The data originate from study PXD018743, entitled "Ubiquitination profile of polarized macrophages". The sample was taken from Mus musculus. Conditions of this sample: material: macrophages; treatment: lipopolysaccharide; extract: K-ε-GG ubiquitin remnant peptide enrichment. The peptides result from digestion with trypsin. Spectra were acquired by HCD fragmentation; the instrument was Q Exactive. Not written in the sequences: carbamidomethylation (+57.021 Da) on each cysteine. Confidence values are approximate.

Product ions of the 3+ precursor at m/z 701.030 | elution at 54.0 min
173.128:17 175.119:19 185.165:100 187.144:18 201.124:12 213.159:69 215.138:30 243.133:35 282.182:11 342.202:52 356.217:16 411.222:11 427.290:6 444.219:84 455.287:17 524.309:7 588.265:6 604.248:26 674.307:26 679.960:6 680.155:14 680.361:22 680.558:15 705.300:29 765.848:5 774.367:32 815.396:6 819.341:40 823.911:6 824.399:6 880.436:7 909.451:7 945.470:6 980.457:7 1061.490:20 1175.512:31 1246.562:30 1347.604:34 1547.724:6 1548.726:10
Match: VLELVSITANK(gg)NTCPGDR
Posterior probability: 0.99
Formula: C87H149N27O31S
Monoisotopic mass: 2100.0634 Da
Explained intensity: 87%
Bonds covered: 13 of 17
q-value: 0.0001
Taxon: Mus musculus
Precursor neutral mass: 2100.068 Da
Annotation:
ion	m/z
a2	185.165
y4	444.219
b2	213.159
b3	342.202
y7	819.341
internal LE	243.133
y11	1347.604
y13++	774.367
y9	1175.512
y10	1246.562
internal IT	215.138
y6	705.300
y5	604.248
y11++	674.307
y8	1061.490
y1	175.119
internal IT-CO	187.144
internal SI-CO	173.128
b4	455.287
internal LEL	356.217
internal SI	201.124
y13 13C	1548.726
y15++	880.436
y14-NH3++	815.396
y9++	588.265
y13	1547.724
a4	427.290
y13-NH3++	765.848